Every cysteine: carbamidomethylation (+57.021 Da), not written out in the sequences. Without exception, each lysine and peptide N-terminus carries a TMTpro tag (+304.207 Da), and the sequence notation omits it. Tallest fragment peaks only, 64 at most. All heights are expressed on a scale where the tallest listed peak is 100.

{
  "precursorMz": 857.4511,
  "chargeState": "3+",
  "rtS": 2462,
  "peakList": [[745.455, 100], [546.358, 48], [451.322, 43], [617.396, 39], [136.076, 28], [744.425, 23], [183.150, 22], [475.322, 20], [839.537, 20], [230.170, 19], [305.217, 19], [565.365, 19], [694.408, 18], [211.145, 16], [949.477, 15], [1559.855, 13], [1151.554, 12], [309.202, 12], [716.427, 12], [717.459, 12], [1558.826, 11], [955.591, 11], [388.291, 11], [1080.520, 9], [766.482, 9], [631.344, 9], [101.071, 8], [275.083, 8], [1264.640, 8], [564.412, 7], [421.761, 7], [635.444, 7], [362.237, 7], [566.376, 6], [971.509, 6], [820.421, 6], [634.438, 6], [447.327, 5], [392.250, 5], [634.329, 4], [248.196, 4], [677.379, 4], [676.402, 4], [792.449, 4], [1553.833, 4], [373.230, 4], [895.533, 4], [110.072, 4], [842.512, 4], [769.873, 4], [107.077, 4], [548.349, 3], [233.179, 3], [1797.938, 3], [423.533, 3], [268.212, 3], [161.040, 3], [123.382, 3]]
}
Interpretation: GIAAQPLYTGYCNYENK
Match confidence: 99%
Modifications: only the fixed ones; Molecular formula: C103[13C]14H178N24[15N]4O34S; Calculated mass: 2569.3132 Da; Explained intensity: 61%; Cleavages seen: 11 of 16; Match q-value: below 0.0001; Source protein: Beta-hexosaminidase subunit beta (Hexb, P20060); Position in protein: 519-535; Species: Mus musculus; Measured neutral mass: 2569.331 Da; Order not fixed by the main ion series: Y8-C12, N13-Y14
Peak assignments: b_5 745.46, b_3 546.36, y_1 451.32, b_4 617.40, immonium Y 136.08, internal PL-CO 183.15, b_2 475.32, tag ion 305.22, y_2 565.37, y_3 694.41, internal PL 211.15, a_5 717.46, b_7 955.59, immonium Q 101.07, internal CN 275.08, b_1 362.24, y_5 971.51, a_2 447.33, y_3-NH3 677.38, y_3-H2O 676.40, b_6 842.51
Apparently also in the isolation window: SQNWEMAIK (2+), giving y_3 635.44, y_4 766.48, y_5 895.53, b_5 949.48, b_6 1080.52, b_7 1151.55, b_8 1264.64

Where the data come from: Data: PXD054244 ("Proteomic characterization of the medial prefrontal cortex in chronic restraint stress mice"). The sample analysed here came from Mus musculus. The sample: material: medial prefrontal cortex. The protease used was trypsin. The data come from Orbitrap Fusion Lumos.